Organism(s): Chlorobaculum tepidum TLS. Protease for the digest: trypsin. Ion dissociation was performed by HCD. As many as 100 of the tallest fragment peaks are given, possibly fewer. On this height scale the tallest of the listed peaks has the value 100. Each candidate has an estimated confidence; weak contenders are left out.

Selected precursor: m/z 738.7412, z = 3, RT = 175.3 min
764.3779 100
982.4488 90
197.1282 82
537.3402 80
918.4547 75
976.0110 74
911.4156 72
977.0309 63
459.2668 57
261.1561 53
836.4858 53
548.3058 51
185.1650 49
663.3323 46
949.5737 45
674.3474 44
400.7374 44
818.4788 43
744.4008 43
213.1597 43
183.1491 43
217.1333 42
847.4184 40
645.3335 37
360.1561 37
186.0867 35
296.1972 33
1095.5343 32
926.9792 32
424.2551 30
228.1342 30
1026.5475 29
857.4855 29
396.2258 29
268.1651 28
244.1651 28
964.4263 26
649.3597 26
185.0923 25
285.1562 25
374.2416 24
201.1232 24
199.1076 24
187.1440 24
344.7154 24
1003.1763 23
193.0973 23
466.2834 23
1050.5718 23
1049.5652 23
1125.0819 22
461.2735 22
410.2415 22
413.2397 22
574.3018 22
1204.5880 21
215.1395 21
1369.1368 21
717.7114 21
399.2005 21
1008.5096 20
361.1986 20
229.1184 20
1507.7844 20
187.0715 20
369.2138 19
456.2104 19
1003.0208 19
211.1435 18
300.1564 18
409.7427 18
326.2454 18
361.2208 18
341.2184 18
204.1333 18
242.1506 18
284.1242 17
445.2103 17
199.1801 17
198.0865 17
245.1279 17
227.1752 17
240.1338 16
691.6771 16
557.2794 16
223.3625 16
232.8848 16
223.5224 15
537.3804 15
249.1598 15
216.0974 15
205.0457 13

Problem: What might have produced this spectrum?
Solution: GIPVVQLPTTLLAM[+15.9949]TDSSIGGK, 99%

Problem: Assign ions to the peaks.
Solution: 764.38 is y8, 982.45 is y10, 537.34 is int. PVVQL, 918.45 is y10-CH4SO, 911.42 is y9, 261.16 is y3, 548.31 is y6, 663.33 is y7, 847.42 is y9-CH4SO, 296.20 is int. PVV, 1095.53 is y11, 424.26 is int. PVVQ, 228.13 is int. IGG, 268.17 is b3, 374.24 is y4, 461.27 is y5, 413.24 is int. LPTT, 1507.78 is y15, 456.21 is y9²⁺, 300.16 is int. PTT, 341.22 is int. VQL, 204.13 is y2

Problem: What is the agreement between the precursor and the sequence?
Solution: Error in ppm: +1.8 (calculated m/z 738.7399).

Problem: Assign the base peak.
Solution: The peak at m/z 764.3779 is assigned to y8, which represents the last 8 residues (TDSSIGGK), charge 1+.

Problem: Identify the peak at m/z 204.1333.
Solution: The peak at m/z 204.1333 is y2: the last 2 residues (GK), charge 1+.

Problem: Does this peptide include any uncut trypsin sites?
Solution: No missed cleavages.